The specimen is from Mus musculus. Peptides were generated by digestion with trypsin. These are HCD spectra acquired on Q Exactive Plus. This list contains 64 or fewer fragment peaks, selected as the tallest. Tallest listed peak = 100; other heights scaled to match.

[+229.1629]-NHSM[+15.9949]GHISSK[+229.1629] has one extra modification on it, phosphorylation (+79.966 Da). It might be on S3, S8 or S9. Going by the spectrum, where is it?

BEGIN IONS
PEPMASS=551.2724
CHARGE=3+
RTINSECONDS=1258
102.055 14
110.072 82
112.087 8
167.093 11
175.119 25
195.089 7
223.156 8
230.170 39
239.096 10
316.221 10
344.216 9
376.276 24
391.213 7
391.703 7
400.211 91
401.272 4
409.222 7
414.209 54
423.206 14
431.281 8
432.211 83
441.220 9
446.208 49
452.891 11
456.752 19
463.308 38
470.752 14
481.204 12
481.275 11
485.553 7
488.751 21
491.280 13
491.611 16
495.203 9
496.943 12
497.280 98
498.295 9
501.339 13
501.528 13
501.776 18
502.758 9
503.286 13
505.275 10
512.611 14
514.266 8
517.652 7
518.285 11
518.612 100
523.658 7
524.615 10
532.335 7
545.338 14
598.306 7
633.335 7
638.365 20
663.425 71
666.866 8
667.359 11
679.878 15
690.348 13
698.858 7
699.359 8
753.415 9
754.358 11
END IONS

So it is S3: [+229.1629]-NHS[+79.9663]M[+15.9949]GHISSK[+229.1629]. Evidence: b(6)++ at 495.203 and y(4) at 663.425. Fits S3. Does not fit S8. Agreement with y(2) at 463.308, b(6)++ at 495.203 and y(4) at 663.425 is found for S3 but not for S9.

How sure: near certain
Ions assigned: y(1) = 376.276, y(2) = 463.308, y(4) = 663.425, b(1) = 344.216, b(2) = 481.275, b(6)++ = 495.203, y(2)-H2O++ = 223.156, y(3)-H2O = 532.335, b(5)-H3PO4 = 754.358, b(6)-H3PO4++ = 446.208, b(7)-H3PO4++ = 502.758, a(1) = 316.221, precursor-H3PO4+++ = 518.612, H immonium = 110.072, cleaved tag = 230.170